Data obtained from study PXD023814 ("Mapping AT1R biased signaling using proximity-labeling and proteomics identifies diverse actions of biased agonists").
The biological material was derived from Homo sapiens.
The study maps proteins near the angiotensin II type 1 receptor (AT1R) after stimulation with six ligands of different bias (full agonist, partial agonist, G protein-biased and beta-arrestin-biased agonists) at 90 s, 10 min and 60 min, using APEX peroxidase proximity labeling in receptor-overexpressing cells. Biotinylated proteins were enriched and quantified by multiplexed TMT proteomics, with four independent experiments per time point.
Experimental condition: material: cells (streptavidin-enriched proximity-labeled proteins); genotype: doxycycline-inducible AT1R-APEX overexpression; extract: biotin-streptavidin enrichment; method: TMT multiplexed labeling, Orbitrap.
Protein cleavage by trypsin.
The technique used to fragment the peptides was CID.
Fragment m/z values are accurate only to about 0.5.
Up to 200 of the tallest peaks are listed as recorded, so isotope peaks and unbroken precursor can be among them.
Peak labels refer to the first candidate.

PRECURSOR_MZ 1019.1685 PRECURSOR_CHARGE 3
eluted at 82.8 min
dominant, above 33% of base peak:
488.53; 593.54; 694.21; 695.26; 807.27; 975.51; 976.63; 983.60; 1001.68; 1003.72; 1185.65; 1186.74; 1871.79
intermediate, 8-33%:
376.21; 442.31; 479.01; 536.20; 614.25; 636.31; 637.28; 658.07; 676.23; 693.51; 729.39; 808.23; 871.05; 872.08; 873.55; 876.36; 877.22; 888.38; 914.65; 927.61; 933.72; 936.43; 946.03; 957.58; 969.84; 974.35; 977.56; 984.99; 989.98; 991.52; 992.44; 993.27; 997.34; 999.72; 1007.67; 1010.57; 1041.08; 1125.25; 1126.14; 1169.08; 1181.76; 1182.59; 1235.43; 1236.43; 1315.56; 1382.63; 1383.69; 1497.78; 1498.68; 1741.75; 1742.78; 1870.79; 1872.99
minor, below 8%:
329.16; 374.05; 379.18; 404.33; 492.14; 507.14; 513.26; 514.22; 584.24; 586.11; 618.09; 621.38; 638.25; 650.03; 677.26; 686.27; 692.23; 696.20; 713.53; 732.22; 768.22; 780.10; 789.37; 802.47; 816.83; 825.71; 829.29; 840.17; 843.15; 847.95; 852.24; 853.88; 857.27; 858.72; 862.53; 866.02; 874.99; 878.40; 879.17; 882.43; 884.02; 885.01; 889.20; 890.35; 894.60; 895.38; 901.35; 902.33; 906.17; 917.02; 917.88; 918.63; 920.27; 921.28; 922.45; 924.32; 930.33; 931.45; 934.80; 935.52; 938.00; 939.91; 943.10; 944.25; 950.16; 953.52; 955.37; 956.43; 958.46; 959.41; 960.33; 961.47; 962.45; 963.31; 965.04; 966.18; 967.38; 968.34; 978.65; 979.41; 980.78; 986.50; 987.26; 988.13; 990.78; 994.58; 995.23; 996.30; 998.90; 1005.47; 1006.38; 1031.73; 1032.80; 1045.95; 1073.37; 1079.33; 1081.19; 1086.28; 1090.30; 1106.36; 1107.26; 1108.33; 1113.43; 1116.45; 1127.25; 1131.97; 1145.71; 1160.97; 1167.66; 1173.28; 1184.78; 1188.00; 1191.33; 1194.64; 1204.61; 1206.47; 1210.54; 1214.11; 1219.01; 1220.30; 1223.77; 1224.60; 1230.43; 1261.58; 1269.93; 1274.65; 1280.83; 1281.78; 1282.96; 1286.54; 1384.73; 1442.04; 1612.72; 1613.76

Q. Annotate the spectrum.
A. 376.21 is y1 | 536.20 is y2 | 637.28 is y3 | 694.21 is y4 | 807.27 is y5 | 488.53 is y7 2+ | 1185.65 is y9 | 593.54 is y9 2+ | 658.07 is y10 2+ | 329.16 is b1 | 442.31 is b2 | 513.26 is b3 | 614.25 is b4 | 729.39 is b5 | 876.36 is b6 | 991.52 is b7 | 1235.43 is b9 | 1382.63 is b10 | 1497.78 is b11 | 1612.72 is b12 | 1741.75 is b13 | 1870.79 is b14 | 1041.08 is b16 2+ | 1125.25 is b18 2+ | 1181.76 is b19 2+ | 676.23 is y4-H2O | 975.51 is y7 or y15 2+ | 638.25 is y3 13C | 695.26 is y4 13C | 808.23 is y5 13C | 992.44 is b7 13C | 1186.74 is y9 13C | 1236.43 is b9 13C | 1498.68 is b11 13C | 1613.76 is b12 13C | 1742.78 is b13 13C

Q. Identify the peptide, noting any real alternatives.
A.
* (tmt)-VLATDFDDEFDDEEPLPAIGTC(cam)K(tmt) (0.99)

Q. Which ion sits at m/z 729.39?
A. Ion: b5. m/z: 729.39. Corresponds to the first 5 residues (VLATD), charge 1+.

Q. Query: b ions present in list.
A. b1, b2, b3, b4, b5, b6, b7, b9, b10, b11, b12, b13, b14, b16, b18 and b19.

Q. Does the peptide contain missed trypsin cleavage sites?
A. There are none.